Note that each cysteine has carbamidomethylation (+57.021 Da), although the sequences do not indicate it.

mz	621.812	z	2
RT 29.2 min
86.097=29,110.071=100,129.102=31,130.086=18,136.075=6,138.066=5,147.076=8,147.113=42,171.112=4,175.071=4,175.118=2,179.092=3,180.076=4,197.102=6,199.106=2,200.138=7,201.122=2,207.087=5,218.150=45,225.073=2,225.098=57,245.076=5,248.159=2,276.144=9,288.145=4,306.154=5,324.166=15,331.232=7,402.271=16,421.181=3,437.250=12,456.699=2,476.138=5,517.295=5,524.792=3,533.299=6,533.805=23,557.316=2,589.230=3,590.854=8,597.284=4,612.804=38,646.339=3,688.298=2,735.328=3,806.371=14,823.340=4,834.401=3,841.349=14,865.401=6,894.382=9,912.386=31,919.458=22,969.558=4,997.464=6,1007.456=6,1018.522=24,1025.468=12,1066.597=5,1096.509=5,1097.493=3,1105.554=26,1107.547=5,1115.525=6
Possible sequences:
1) HSVLCEDAIAK, probability 0.99
Matched intensity: 81%
Cleavages seen: 10 of 10
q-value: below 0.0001
Observed mass: 1241.609 Da
Residues the ladder does not order: none
Ions assigned: 86.10 immonium L/I; 110.07 immonium H; 129.10 y1-H2O; 130.09 y1-NH3; 147.11 y1; 197.10 a2; 200.14 y2-H2O; 201.12 y2-NH3; 207.09 b2-H2O; 218.15 y2; 225.10 b2; 245.08 int(ED); 306.15 b3-H2O; 324.17 b3; 331.23 y3; 402.27 y4; 421.18 b7²⁺; 437.25 b4; 456.70 b8²⁺; 517.30 y5; 597.28 b5; 612.80 parent-H2O²⁺; 646.34 y6; 806.37 y7; 823.34 b7-H2O; 841.35 b7; 894.38 b8-H2O; 912.39 b8; 919.46 y8; 1007.46 b9-H2O; 1018.52 y9; 1025.47 b9; 1096.51 b10; 1105.55 y10

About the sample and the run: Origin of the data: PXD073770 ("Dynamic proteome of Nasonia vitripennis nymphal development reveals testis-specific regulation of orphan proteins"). The origin of the sample is Nasonia vitripennis. Cleaved with trypsin. These spectra were measured on Q Exactive HF.